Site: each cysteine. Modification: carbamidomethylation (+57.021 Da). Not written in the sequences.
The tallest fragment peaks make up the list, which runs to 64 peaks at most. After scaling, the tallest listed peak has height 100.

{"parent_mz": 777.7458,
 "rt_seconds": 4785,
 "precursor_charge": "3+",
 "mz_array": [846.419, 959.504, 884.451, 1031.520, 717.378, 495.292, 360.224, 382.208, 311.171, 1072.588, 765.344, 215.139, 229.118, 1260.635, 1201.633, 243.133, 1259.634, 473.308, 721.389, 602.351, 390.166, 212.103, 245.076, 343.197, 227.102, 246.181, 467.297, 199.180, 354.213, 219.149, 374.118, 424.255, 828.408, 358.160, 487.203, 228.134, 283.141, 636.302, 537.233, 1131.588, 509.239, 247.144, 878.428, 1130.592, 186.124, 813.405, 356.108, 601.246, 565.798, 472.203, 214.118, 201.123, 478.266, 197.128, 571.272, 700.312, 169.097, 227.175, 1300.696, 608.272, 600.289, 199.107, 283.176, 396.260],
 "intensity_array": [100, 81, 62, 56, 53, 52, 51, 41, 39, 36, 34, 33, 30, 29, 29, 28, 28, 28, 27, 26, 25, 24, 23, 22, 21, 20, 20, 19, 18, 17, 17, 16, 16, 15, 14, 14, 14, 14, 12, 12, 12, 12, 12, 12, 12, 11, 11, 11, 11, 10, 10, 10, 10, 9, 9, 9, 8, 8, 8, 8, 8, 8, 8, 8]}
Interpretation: APNVLPEYFVEIIEDELNVK (near certain, 99%)
PTMs: none
Calculated monoisotopic mass: 2330.2046 Da
Share of listed intensity explained: 92%
Bonds covered: 16 of 19
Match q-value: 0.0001
Measured neutral mass: 2330.216 Da
Labelled peaks: 246.181 -> y2 | 360.224 -> y3 | 473.308 -> y4 | 602.351 -> y5 | 717.378 -> y6 | 846.419 -> y7 | 959.504 -> y8 | 1072.588 -> y9 | 1201.633 -> y10 | 1300.696 -> y11 | 169.097 -> b2 | 283.141 -> b3 | 382.208 -> b4 | 495.292 -> b5 | 721.389 -> b7 | 884.451 -> b8 | 1031.520 -> b9 | 1130.592 -> b10 | 1259.634 -> b11 | 343.197 -> y3-NH3 | 828.408 -> y7-H2O | 478.266 -> b5-NH3 | 354.213 -> a4 | 467.297 -> a5 | 186.124 -> internal NV-CO | 199.107 -> internal PE-CO | 199.180 -> internal II-CO | 201.123 -> internal VE-CO | 212.103 -> internal PN | 214.118 -> internal NV | 215.139 -> internal EI-CO | 219.149 -> internal FV-CO | 227.102 -> internal PE | 227.175 -> internal II | 228.134 -> internal LN | 229.118 -> internal VE | 243.133 -> internal EI | 245.076 -> internal ED | 247.144 -> internal FV | 311.171 -> internal PNV | 356.108 -> internal EDE-H2O | 358.160 -> internal IED | 374.118 -> internal EDE | 390.166 -> internal PEY | 424.255 -> internal PNVL | 472.203 -> internal DELN | 487.203 -> internal IEDE | 537.233 -> internal PEYF | 636.302 -> internal PEYFV | 765.344 -> internal PEYFVE | 1131.588 -> b10 isotope | 1260.635 -> b11 isotope

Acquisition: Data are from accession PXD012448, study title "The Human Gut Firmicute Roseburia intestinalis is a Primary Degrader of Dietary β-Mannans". The biological material was derived from Roseburia intestinalis L1-82. The digestion used trypsin. Instrument: Q Exactive; fragmentation: HCD.